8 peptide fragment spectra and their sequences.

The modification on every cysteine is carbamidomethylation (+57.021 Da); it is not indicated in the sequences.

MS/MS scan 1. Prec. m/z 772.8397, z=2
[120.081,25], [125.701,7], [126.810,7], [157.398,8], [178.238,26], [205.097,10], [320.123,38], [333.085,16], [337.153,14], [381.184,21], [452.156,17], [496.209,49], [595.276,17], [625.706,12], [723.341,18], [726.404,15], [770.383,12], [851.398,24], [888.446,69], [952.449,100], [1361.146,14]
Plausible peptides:
#1 FGDCLTQQVDM[Oxidation]SK, near certain, 99%
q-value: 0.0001
Ions assigned: imm F at 120.081, b2+ at 205.097, b3+ at 320.123, int GDC at 333.085, y3+ at 381.184, y4+ at 496.209, y5+ at 595.276, y6+ at 723.341, y7+ at 851.398, y8-CH4SO+ at 888.446, y8+ at 952.449

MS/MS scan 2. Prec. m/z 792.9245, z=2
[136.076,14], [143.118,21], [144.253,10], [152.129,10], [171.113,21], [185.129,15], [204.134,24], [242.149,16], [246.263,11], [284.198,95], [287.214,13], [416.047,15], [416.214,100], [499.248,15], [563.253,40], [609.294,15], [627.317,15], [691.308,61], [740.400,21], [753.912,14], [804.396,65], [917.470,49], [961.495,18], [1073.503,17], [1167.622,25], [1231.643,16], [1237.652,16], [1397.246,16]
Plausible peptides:
#1 GLLAGQQLIQM[Oxidation]PDGK, near certain, 99%
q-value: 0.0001
Ions assigned: a2+ at 143.118, b2+ at 171.113, int LA at 185.129, y2+ at 204.134, int QL at 242.149, b3+ at 284.198, y4+ at 416.214, y5-CH4SO+ at 499.248, y5+ at 563.253, y6+ at 691.308, y7+ at 804.396, y8+ at 917.470, y12-CH4SO+ at 1237.652

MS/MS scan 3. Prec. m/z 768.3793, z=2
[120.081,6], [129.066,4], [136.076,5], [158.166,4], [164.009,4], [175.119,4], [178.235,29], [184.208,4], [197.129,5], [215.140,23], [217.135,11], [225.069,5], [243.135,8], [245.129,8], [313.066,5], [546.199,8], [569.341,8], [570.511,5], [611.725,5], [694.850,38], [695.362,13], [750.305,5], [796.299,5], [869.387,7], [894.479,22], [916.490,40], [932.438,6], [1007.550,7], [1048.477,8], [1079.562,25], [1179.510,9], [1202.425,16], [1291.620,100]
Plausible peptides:
#1 FPPDYPYSPPSIR, near certain, 99%
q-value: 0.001
Ions assigned: imm F at 120.081, imm Y at 136.076, y1+ at 175.119, a2+ at 217.135, b2+ at 245.129, y5+ at 569.341, y12++ at 694.850, y8+ at 916.490, y9+ at 1079.562, y11+ at 1291.620

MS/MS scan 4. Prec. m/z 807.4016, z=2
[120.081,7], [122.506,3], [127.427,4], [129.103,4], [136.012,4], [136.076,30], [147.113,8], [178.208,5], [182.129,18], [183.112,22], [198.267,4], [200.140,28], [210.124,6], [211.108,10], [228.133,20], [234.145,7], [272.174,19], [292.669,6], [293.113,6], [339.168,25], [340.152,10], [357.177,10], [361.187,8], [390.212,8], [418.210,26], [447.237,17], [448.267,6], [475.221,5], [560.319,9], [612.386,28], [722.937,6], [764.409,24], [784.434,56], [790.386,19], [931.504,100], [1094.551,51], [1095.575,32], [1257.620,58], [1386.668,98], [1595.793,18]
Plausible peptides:
#1 QVEYYFGDLNLPR, near certain, 99%
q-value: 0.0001
Ions assigned: imm F at 120.081, imm Y at 136.076, a2+ at 200.140, b2-H2O+ at 210.124, b2-NH3+ at 211.108, b2+ at 228.133, y2+ at 272.174, int EY at 293.113, b3-H2O+ at 339.168, b3-NH3+ at 340.152, b3+ at 357.177, y5+ at 612.386, y7+ at 784.434, y8+ at 931.504, y9+ at 1094.551, y10+ at 1257.620, y11+ at 1386.668

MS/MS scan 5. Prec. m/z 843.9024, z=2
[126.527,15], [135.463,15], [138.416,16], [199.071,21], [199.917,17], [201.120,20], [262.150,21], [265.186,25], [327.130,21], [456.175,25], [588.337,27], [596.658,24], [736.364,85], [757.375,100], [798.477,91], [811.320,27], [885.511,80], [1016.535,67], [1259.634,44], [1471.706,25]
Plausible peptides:
#1 TNPDGGEMSPLAEGLAK, very likely, 90%
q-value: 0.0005
Ions assigned: b2-NH3+ at 199.071, y2-NH3+ at 201.120, int NPD at 327.130, int PDGGE at 456.175, y6+ at 588.337, y15++ at 736.364, y8+ at 798.477, y9+ at 885.511, y10+ at 1016.535, y13+ at 1259.634, y15+ at 1471.706

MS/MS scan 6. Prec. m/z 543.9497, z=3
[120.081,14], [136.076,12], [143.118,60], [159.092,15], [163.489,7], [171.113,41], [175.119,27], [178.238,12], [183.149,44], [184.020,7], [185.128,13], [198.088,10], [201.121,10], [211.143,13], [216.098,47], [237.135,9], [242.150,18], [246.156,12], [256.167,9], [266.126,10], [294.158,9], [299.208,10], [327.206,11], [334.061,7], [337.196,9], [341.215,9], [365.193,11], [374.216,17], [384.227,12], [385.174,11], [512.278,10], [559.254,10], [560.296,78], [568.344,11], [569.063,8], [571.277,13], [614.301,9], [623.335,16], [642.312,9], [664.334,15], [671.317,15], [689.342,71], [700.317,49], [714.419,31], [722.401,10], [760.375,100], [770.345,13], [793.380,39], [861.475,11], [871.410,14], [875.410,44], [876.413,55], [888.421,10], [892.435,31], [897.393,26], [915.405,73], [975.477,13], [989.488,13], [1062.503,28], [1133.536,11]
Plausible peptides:
#1 GLAAALASSQAEWQAR, near certain, 99%
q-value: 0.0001
Ions assigned: a2+ at 143.118, imm W at 159.092, b2+ at 171.113, y1+ at 175.119, int LA at 185.128, int SQ-H2O at 198.088, int SQ at 216.098, b3+ at 242.150, y2+ at 246.156, int LAA at 256.167, int LAAA at 327.206, y3+ at 374.216, b5+ at 384.227, y4+ at 560.296, b7+ at 568.344, y5-H2O+ at 671.317, y5+ at 689.342, y6+ at 760.375, y7-NH3+ at 871.410, y7+ at 888.421, y8+ at 975.477, y9+ at 1062.503, y10+ at 1133.536

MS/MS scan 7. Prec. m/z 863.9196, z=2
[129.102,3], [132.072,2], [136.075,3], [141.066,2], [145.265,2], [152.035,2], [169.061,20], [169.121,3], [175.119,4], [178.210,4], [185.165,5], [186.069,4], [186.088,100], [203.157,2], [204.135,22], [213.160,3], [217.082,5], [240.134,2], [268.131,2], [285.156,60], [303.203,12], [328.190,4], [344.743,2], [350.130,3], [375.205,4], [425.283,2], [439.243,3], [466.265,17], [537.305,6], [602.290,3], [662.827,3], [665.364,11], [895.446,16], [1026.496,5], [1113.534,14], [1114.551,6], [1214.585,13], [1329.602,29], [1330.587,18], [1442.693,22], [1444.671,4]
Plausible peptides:
#1 GQVIDTSMTEGAAYVGK, near certain, 99%
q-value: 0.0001
Ions assigned: y1-H2O+ at 129.102, imm Y at 136.075, b2-NH3+ at 169.061, int VI-CO at 185.165, b2+ at 186.088, y2+ at 204.135, int VI at 213.160, int DT at 217.082, b3-NH3+ at 268.131, b3+ at 285.156, y3+ at 303.203, int VID at 328.190, y4+ at 466.265, y5+ at 537.305, y7+ at 665.364, y9+ at 895.446, y10+ at 1026.496, y11+ at 1113.534, y12+ at 1214.585, y13+ at 1329.602, y14+ at 1442.693

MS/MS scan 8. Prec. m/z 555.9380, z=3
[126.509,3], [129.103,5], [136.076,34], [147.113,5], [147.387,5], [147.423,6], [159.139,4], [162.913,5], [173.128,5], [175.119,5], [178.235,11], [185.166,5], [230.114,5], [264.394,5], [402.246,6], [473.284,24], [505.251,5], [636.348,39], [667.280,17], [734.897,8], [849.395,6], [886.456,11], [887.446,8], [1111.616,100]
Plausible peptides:
#1 HQQSDALSYYAINR, very likely, 90%
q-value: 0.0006
Ions assigned: imm Y at 136.076, y1+ at 175.119, y3+ at 402.246, y4+ at 473.284, y5+ at 636.348, b6+ at 667.280

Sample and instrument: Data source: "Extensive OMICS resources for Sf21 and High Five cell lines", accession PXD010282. The study covers Spodoptera frugiperda and Trichoplusia ni. Digestion was done with trypsin. Fragments with a clear isotope pattern were recalculated as singly charged ions.